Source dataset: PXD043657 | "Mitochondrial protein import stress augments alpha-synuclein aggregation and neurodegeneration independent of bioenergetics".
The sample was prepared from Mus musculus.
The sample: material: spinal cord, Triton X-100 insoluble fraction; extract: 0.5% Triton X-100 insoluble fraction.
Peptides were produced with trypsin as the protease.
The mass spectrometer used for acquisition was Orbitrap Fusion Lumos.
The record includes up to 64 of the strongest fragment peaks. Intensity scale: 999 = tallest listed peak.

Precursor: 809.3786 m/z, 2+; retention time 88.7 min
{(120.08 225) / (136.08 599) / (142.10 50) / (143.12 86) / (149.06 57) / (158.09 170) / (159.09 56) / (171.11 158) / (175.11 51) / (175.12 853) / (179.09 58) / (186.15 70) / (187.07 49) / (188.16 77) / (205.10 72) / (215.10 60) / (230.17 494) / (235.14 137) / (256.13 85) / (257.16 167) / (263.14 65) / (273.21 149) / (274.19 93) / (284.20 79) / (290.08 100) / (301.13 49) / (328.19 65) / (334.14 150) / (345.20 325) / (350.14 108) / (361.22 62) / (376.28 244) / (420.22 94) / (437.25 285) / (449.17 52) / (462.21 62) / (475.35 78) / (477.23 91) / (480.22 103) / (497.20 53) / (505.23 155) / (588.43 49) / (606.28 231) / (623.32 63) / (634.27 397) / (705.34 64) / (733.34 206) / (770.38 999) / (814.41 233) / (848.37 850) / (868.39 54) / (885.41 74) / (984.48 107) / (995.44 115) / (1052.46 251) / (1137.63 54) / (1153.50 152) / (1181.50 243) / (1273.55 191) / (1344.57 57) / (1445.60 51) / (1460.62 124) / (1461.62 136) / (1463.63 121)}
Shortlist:
1. (tmt)-DC(cam)EVDFGEYVR - 0.99
Modified residues: a TMT 6/10/11-plex tag on the N-terminus and carbamidomethylation on C2
Molecular formula: C67[13C]4H105N16[15N]O24S
Calculated monoisotopic mass: 1616.7344 Da
Intensity explained: 78%
Cleavages seen: 10 of 10
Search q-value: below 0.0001
Measured neutral mass: 1616.743 Da
Matched peaks:
770.38  y6
175.12  y1
848.37  b5
136.08  imm(Y)
230.17  cleaved tag
634.27  b3
345.20  b1
437.25  y3
1052.46  b7
1181.50  b8
606.28  a3
120.08  imm(F)
733.34  b4
1273.55  y10
158.09  y1-NH3
257.16  y2-NH3
505.23  b2
1153.50  a8
334.14  int FGE
235.14  int YV-CO
995.44  b6
350.14  int GEY
984.48  y8
290.08  int C(cam)E
420.22  y3-NH3
274.19  y2
477.23  a2
885.41  y7
205.10  int FG
263.14  int YV
705.34  a4
623.32  y5
215.10  int VD
1344.57  b9
868.39  y7-NH3
497.20  int FGEY
449.17  int DFGE
187.07  int GE